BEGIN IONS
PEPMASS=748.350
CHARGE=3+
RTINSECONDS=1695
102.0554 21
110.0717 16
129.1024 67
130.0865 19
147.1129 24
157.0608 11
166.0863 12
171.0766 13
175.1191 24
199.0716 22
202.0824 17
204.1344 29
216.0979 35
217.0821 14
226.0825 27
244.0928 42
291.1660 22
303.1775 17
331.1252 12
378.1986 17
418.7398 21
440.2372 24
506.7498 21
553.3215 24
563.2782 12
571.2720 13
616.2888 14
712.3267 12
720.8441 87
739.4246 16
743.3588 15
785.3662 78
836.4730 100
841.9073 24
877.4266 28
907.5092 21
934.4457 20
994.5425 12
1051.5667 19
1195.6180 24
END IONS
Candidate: NENSEVDTSAGSGSAPSVLHQR selected as M+1
How sure: 0.90
Precursor neutral mass: 2242.028 Da (M+1 peak)
Peak identities:
175.1191,y1
303.1775,y2
440.2372,y3
553.3215,y4
739.4246,y6
836.4730,y7
418.7398,y7^2+
907.5092,y8
994.5425,y9
1051.5667,y10
1195.6180,y12
244.0928,b2
934.4457,y19-NH3^2+
226.0825,b2-H2O
216.0979,a2
199.0716,SE-H2O internal
202.0824,NS internal
217.0821,SE internal
331.1252,ENS internal
102.0554,E immonium
110.0717,H immonium

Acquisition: Origin (species): Homo sapiens. Conditions of this sample: material: peripheral blood mononuclear cells; treatment: inflammatory stimulation plus dexamethasone; extract: nuclear proteins; method: Q Exactive LC-MS/MS. The digest was prepared with trypsin. These are HCD spectra.